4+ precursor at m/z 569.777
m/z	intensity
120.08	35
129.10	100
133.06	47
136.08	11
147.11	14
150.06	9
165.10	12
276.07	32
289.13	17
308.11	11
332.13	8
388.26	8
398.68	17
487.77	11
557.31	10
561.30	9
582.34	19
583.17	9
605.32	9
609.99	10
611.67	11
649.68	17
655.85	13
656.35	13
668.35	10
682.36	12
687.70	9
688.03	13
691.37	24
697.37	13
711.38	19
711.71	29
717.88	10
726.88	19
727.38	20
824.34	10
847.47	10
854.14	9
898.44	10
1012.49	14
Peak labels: 147.11 [y1] | 388.26 [y3] | 582.34 [y5] | 697.37 [y6] | 898.44 [y8] | 1012.49 [y9] | 655.85 [y12^2] | 691.37 [y13^2] | 726.88 [y14^2] | 847.47 [y16^2] | 276.07 [b2] | 583.17 [b4] | 824.34 [b6] | 129.10 [y1-18] | 682.36 [y13-18^2] | 717.88 [y14-18^2] | 120.08 [immonium F] | 656.35 [y12^2 iso1] | 727.38 [y14^2 iso1]
Rank 1: DC(cam)FC(cam)KIAAGIKNNSN(deam)GHQLK (prob. 0.98)
Modified residues: carbamidomethylation on C2, carbamidomethylation on C4 and deamidation on N15
Bonds covered: 11 of 19
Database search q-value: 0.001
Residues whose order the peaks leave open: D1-C2, F3-C4, K5-I6, G9-K11, N13-S14, G16-H17, Q18-L19

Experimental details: Proteins were cut into peptides with Asp-N. The instrument was Orbitrap Exploris 480, and the fragmentation method was HCD.